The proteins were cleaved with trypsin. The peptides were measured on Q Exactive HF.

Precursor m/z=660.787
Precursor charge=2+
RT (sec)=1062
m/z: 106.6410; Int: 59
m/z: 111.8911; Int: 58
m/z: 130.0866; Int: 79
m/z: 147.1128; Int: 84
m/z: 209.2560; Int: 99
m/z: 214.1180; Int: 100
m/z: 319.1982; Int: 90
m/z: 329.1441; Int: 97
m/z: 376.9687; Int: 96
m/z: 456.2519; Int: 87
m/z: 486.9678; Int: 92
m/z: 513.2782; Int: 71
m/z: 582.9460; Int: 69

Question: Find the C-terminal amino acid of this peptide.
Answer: That is lysine (K).

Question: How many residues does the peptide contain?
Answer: The peptide has 12 residues.

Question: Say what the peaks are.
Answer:
130.09	y1-NH3
147.11	y1
214.12	b2
319.20	y3
329.14	b3
456.25	y4
513.28	y5

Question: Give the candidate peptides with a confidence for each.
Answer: VNDAM(ox)NM(ox)GHTAK
Reliability: near certain, 99%
Also possible: nothing close

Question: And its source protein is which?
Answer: Ubiquinone biosynthesis protein COQ9, mitochondrial (COQ9, O75208), residues 277 to 288.

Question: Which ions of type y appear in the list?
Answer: y1, y3, y4 and y5.